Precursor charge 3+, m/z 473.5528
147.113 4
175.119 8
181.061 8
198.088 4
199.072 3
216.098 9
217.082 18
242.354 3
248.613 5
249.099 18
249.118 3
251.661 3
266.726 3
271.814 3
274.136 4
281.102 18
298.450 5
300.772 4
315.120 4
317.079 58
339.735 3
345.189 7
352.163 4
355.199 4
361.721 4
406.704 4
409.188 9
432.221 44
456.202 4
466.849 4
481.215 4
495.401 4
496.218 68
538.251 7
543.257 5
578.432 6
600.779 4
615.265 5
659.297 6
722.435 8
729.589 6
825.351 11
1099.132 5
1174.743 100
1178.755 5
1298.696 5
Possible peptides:
1. TNQHLGSGQSSM(ox)R - very high, 99%
Formula: C54H91N21O22S; Calculated mass: 1417.6368 Da; Precursor error: -0.2 ppm; Intensity explained: 35%; Bonds covered: 8 of 12; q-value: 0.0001; Neutral mass: 1417.637 Da; Order not fixed by the main ion series: G6-Q9, S11-M12
Identified fragments:
175.119 y1
409.188 y3
496.218 y4
248.613 y4²⁺
825.351 y8
538.251 y10²⁺
659.297 y12²⁺
216.098 b2
481.215 b4
345.189 y3-CH4SO
432.221 y4-CH4SO
198.088 b2-H2O
199.072 b2-NH3

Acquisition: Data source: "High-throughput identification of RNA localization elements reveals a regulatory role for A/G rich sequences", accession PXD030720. Sample from Mus musculus. Sample details: material: RNA pull-down eluate from differentiated neuronal cell lysate; extract: desthiobiotinylated RNA affinity purification. The protein sample was treated with trypsin for digestion. MS instrument: Q Exactive HF. These are deconvoluted peaks, so an ion of higher charge, the precursor included, can appear at its 1+ m/z.